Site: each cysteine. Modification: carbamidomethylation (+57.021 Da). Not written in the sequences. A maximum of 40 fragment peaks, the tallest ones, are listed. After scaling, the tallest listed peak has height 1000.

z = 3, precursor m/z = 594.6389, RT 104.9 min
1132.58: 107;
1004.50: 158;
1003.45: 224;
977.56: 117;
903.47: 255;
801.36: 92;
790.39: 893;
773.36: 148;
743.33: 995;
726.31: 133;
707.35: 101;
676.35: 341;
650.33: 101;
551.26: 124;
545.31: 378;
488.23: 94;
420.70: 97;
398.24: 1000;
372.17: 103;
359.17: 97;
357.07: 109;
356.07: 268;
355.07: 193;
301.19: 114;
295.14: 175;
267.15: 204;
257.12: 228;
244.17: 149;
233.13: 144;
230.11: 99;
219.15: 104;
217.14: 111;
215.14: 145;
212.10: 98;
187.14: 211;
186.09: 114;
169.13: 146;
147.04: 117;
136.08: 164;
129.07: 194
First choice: AGQFFVGATLNMFPGPK
How sure: 99%
Other possibilities: nothing close
Theoretical neutral mass: 1780.8971 Da; Intensity explained: 60%; Backbone bonds with an ion: 12 of 16; Residues the ladder does not order: A1-G2, A8-T9, P16-K17
Ions assigned:
1132.58: 107 y11;
1004.50: 158 ?;
1003.45: 224 ?;
977.56: 117 ?;
903.47: 255 y8;
801.36: 92 ?;
790.39: 893 y7;
773.36: 148 y7-NH3;
743.33: 995 ?;
726.31: 133 ?;
707.35: 101 b7;
676.35: 341 y6;
650.33: 101 b6;
551.26: 124 b5;
545.31: 378 y5;
488.23: 94 ?;
420.70: 97 ?;
398.24: 1000 y4;
372.17: 103 ?;
359.17: 97 ?;
357.07: 109 ?;
356.07: 268 ?;
355.07: 193 ?;
301.19: 114 y3;
295.14: 175 FF internal;
267.15: 204 FF-CO internal;
257.12: 228 b3;
244.17: 149 y2;
233.13: 144 ?;
230.11: 99 GAT internal;
219.15: 104 ?;
217.14: 111 ?;
215.14: 145 TL internal;
212.10: 98 GAT-H2O internal;
187.14: 211 TL-CO internal;
186.09: 114 GQ internal;
169.13: 146 ?;
147.04: 117 ?;
136.08: 164 ?;
129.07: 194 b2

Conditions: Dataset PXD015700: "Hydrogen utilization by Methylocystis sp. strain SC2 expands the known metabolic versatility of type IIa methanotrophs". Derived from Methylocystis hydrogenophila. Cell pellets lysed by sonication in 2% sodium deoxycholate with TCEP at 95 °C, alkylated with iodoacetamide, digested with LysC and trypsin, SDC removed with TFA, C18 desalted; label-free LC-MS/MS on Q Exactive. Experimental condition: strain: SC2; material: cells. The protease used was trypsin. Instrument of acquisition: Q Exactive.